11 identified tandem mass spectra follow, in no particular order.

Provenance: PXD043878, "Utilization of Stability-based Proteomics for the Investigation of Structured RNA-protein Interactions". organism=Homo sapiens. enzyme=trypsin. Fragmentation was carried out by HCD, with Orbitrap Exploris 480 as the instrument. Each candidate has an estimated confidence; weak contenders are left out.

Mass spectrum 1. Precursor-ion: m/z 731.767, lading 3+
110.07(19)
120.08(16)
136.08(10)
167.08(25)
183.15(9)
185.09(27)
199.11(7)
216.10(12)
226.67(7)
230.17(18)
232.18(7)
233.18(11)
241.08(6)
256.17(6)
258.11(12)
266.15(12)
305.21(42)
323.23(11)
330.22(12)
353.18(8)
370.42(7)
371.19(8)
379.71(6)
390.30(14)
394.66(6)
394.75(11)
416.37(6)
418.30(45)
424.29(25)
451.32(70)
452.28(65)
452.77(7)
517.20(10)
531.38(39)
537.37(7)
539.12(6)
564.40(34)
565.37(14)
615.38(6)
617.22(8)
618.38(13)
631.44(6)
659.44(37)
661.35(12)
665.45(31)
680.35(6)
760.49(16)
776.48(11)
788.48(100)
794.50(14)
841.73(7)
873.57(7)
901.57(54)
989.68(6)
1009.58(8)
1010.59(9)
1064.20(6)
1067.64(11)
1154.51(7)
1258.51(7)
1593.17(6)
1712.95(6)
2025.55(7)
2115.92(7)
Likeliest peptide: (tmtpro)-ILQELPSVSQETLK(tmtpro), 99%
Monoisotopic mass: 2192.2913 Da; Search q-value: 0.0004; Measured neutral mass: 2192.279 Da
Ion assignments:
167.08	int(PS-H2O)
185.09	int(PS)
216.10	int(SQ)
258.11	int(QE)
305.21	cleaved tag
353.18	int(LQE-H2O)
371.19	int(LQE)
390.30	a1
418.30	b1
451.32	y1
452.77	y5-H2O++
531.38	b2
564.40	y2
631.44	a3
659.44	b3
665.45	y3
760.49	a4
776.48	y4-H2O
788.48	b4
794.50	y4
873.57	a5
901.57	b5
1009.58	y6
1010.59	y6 13C
1067.64	b7-H2O

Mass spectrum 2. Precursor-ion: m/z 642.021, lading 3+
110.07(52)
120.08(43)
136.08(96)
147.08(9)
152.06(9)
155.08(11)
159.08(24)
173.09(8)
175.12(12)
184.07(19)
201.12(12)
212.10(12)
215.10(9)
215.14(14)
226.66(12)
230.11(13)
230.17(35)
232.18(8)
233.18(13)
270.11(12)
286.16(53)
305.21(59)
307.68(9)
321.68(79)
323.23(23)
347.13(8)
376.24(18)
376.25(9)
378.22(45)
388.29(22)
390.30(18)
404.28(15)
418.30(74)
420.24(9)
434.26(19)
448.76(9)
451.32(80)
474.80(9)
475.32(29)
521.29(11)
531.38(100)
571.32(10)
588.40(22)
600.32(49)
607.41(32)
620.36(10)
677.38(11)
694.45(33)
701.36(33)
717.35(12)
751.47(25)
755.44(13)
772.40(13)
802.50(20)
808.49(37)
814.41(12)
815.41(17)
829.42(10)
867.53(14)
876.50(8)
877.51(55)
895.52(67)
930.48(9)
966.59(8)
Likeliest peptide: (tmtpro)-IIYGGSVTGATC(mmts)K(tmtpro), 99%
Monoisotopic mass: 1923.0455 Da; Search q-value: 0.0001; Measured neutral mass: 1923.041 Da
Ion assignments:
136.08	Imm-Y
155.08	int(AT-H2O)
159.08	int(TG)
173.09	int(AT)
201.12	int(VT)
212.10	int(TGA-H2O)
230.11	int(TGA)
305.21	cleaved tag
390.30	a1
418.30	b1
451.32	y1
531.38	b2
600.32	y2
694.45	b3
701.36	y3
751.47	b4
772.40	y4
808.49	b5
829.42	y5
867.53	a6
877.51	b6-H2O
895.52	b6
930.48	y6

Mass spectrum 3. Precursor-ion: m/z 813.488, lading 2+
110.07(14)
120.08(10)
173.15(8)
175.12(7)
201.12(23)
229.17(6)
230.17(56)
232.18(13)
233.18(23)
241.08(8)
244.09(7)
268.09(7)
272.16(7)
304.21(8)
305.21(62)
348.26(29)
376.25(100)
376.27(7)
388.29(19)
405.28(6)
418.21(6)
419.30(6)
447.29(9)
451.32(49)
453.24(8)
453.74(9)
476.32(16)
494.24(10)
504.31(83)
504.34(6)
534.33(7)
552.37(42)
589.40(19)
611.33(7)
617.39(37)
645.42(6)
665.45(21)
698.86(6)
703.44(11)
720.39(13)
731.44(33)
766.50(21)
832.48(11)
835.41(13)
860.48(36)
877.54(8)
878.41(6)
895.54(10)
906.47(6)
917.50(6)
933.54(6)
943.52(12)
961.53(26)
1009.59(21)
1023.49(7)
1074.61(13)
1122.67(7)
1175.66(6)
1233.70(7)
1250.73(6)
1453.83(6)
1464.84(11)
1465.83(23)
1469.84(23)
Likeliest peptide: (tmtpro)-AQLNETLTK(tmtpro), 99%
Monoisotopic mass: 1624.9645 Da; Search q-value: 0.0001; Measured neutral mass: 1624.961 Da
Ion assignments:
244.09	int(NE)
305.21	cleaved tag
348.26	a1
376.25	b1
451.32	y1
476.32	a2
504.31	b2
552.37	y2
589.40	a3
617.39	b3
665.45	y3
703.44	a4
731.44	b4
766.50	y4
832.48	a5
860.48	b5
877.54	y5-H2O
895.54	y5
933.54	a6
943.52	b6-H2O
961.53	b6
1009.59	y6
1074.61	b7
1122.67	y7
1175.66	b8
1233.70	y8-NH3
1250.73	y8

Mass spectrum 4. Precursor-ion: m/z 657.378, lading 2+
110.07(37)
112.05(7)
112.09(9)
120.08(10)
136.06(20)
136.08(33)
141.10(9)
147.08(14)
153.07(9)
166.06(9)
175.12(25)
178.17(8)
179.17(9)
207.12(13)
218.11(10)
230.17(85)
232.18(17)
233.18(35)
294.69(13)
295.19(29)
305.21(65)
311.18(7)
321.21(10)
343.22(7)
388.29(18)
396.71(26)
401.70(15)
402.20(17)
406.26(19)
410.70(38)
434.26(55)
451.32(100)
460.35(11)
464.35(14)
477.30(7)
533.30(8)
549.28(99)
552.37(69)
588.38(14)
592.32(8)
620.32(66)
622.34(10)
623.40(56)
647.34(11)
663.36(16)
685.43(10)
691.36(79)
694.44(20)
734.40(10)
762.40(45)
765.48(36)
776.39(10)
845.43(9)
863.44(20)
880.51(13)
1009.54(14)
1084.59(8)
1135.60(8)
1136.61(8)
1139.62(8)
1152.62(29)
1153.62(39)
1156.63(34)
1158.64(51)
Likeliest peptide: (tmtpro)-EDAAATK(tmtpro), 99%
Monoisotopic mass: 1312.7484 Da; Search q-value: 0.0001; Measured neutral mass: 1312.741 Da
Ion assignments:
305.21	cleaved tag
406.26	a1
434.26	b1
451.32	y1
549.28	b2
552.37	y2
592.32	a3
620.32	b3
623.40	y3
663.36	a4
691.36	b4
694.44	y4
734.40	a5
762.40	b5
765.48	y5
845.43	b6-H2O
863.44	b6
880.51	y6

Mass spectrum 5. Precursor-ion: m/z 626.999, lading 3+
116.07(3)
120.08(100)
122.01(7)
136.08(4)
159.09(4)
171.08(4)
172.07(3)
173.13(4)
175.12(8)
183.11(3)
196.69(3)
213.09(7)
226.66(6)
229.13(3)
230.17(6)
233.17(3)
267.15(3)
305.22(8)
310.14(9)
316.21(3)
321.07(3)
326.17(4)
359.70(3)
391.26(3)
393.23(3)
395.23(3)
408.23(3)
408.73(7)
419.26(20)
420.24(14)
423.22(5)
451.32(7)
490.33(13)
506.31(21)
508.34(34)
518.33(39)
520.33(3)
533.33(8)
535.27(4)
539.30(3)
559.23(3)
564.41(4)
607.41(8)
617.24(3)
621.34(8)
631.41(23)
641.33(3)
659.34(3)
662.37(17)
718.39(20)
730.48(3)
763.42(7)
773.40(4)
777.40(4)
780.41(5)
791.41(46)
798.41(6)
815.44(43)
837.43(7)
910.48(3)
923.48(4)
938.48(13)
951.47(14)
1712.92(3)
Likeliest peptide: (tmtpro)-NVLC(mmts)GNIPPDLFAR, 99%
Monoisotopic mass: 1877.9817 Da; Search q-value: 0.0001; Measured neutral mass: 1877.975 Da
Ion assignments:
120.08	Imm-F
172.07	int(GN)
175.12	y1
213.09	int(PD)
229.13	y2-NH3
305.22	cleaved tag
310.14	int(PPD)
321.07	int(C(mmts)GN)
326.17	int(PDL)
359.70	y6++
391.26	a1
393.23	y3
408.23	y7++
419.26	b1
423.22	int(IPPD)
490.33	a2
506.31	y4
518.33	b2
621.34	y5
631.41	b3
641.33	int(PPDLFA)
718.39	y6
780.41	b4
798.41	y7-NH3
815.44	y7
837.43	b5
923.48	a6
951.47	b6

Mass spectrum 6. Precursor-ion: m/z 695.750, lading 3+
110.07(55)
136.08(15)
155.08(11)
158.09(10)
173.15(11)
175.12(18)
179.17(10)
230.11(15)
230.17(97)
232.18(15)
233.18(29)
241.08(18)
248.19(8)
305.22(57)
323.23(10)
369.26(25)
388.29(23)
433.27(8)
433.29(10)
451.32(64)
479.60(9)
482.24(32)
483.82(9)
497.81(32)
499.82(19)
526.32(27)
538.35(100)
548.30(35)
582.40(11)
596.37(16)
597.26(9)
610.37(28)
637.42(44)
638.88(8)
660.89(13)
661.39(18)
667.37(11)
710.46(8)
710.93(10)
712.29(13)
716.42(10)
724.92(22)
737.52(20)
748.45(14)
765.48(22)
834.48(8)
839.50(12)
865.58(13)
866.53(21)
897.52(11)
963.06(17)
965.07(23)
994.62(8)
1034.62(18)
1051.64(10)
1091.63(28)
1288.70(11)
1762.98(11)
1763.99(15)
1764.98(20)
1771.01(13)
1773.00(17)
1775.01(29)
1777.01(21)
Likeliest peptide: (tmtpro)-K(tmtpro)QEGPATQVSK(tmtpro), 99%
Monoisotopic mass: 2084.2411 Da; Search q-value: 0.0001; Measured neutral mass: 2084.228 Da
Ion assignments:
305.22	cleaved tag
369.26	b1++
433.29	b2++
451.32	y1
497.81	b3++
526.32	b4++
538.35	y2
610.37	b6++
637.42	y3
660.89	b7++
661.39	b7++ 13C
724.92	b8++
737.52	b1
748.45	y4-NH3
765.48	y4
865.58	b2
866.53	y5
994.62	b3
1034.62	y7
1051.64	b4
1091.63	y8

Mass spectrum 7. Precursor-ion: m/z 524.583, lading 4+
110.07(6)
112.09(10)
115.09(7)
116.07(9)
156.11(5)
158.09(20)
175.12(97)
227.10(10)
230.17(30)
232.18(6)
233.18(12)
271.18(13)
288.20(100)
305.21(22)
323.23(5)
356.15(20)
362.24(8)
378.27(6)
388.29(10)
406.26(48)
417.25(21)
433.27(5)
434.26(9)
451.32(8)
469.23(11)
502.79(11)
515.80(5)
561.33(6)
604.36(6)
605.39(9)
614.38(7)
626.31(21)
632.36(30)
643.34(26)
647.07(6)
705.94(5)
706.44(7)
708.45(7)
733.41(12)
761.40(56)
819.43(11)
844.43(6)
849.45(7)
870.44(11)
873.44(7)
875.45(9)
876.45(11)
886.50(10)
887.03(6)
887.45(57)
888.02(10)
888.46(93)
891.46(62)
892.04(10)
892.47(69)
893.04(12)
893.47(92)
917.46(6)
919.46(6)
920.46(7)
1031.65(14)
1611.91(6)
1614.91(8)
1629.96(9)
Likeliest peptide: (tmtpro)-QQAK(tmtpro)PVK(tmtpro)VER, 90%
Monoisotopic mass: 2094.3095 Da; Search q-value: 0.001; Measured neutral mass: 2094.303 Da
Ion assignments:
112.09	Imm-R-NH3
158.09	y1-NH3
175.12	y1
305.21	cleaved tag
433.27	b1
561.33	b2
1031.65	y6

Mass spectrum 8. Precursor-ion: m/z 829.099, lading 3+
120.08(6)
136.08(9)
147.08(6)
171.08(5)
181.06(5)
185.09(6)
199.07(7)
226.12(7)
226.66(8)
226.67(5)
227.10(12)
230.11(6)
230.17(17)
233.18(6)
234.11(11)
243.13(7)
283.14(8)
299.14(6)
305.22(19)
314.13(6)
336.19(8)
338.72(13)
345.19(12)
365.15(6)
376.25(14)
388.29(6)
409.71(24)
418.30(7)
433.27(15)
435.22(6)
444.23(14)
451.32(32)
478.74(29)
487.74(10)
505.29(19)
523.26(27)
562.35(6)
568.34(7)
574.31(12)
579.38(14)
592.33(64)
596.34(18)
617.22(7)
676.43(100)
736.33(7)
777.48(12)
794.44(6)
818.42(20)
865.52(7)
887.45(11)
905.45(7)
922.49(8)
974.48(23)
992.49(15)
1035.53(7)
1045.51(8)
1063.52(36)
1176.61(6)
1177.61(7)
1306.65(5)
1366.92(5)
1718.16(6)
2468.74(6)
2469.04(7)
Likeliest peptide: (tmtpro)-AESPESSAIESTQSTPQK(tmtpro), 99%
Monoisotopic mass: 2484.2841 Da; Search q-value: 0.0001; Measured neutral mass: 2484.275 Da
Ion assignments:
185.09	int(SP)
226.12	int(PQ)
227.10	int(PE)
230.11	int(TQ)
243.13	int(IE)
305.22	cleaved tag
314.13	int(ESP)
338.72	y3++
376.25	b1
451.32	y1
505.29	b2
562.35	y2-NH3
574.31	b3-H2O
579.38	y2
592.33	b3
676.43	y3
777.48	y4
818.42	b5
887.45	b6-H2O
905.45	b6
974.48	b7-H2O
992.49	b7
1035.53	a8
1045.51	b8-H2O
1063.52	b8
1176.61	b9
1177.61	b9 13C

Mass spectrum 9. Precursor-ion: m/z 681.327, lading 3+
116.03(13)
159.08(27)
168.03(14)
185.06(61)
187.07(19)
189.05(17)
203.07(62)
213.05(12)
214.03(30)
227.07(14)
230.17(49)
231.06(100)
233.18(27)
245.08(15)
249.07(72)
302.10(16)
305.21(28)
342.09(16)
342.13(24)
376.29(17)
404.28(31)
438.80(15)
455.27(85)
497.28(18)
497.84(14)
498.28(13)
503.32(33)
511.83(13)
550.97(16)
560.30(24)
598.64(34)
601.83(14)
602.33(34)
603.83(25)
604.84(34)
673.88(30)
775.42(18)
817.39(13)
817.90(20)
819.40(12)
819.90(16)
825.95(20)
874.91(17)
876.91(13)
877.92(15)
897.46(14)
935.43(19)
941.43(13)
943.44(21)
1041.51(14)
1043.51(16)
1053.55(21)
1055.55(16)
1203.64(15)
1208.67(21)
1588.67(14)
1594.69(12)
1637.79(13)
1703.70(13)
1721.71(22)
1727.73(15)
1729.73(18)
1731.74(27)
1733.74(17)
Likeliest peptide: (tmtpro)-K(tmtpro)REPEDEGEDDD, 90%
Monoisotopic mass: 2040.9733 Da; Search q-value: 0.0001; Measured neutral mass: 2040.959 Da
Ion assignments:
116.03	y1-H2O
231.06	y2-H2O
249.07	y2
302.10	int(DEG)
305.21	cleaved tag
342.13	int(PED)
438.80	b2-NH3++
503.32	b3-NH3++
511.83	b3++
673.88	b6-NH3++
775.42	b8++
897.46	b10++

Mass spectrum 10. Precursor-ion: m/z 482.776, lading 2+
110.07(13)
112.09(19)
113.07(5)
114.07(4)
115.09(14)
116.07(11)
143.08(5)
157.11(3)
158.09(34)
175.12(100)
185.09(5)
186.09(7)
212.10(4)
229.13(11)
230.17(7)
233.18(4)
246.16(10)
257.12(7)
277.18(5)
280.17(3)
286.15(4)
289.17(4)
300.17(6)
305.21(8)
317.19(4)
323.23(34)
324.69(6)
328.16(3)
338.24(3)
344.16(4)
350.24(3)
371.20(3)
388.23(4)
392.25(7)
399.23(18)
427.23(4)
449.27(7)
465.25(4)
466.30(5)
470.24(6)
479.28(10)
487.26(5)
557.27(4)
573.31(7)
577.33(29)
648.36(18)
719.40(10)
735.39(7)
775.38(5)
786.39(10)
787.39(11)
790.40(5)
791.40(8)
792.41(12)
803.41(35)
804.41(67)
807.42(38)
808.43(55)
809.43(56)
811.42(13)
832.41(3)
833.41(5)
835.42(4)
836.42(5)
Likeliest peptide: (tmtpro)-SGQAAAR, 99%
Monoisotopic mass: 963.5422 Da; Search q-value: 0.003; Measured neutral mass: 963.537 Da
Ion assignments:
112.09	Imm-R-NH3
157.11	y1-H2O
158.09	y1-NH3
175.12	y1
229.13	y2-NH3
246.16	y2
257.12	int(GQA)
300.17	y3-NH3
305.21	cleaved tag
317.19	y3
328.16	int(GQAA)
371.20	y4-NH3
388.23	y4
392.25	b1
449.27	b2
573.31	y6
577.33	b3
648.36	b4
719.40	b5

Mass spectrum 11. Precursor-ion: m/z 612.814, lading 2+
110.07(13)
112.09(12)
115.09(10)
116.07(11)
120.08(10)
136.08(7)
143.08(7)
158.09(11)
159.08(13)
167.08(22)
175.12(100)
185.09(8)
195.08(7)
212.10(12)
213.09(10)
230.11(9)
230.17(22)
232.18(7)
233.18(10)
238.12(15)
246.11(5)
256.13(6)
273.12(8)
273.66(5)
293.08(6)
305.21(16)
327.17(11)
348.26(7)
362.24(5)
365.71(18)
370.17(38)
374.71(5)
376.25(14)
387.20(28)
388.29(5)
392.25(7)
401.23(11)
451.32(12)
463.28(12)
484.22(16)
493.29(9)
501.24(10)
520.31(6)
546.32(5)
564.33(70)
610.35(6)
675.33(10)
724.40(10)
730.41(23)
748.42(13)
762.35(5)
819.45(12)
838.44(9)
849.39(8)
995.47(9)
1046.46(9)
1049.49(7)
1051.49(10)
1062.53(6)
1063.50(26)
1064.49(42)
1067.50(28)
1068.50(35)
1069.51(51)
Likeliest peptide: (tmtpro)-ASFNNPDR, 99%
Monoisotopic mass: 1223.6219 Da; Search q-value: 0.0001; Measured neutral mass: 1223.613 Da
Ion assignments:
112.09	Imm-R-NH3
120.08	Imm-F
158.09	y1-NH3
175.12	y1
273.12	y2-NH3
305.21	cleaved tag
348.26	a1
370.17	y3-NH3
376.25	b1
387.20	y3
463.28	b2
484.22	y4-NH3
501.24	y4
610.35	b3
724.40	b4
762.35	y6
838.44	b5
849.39	y7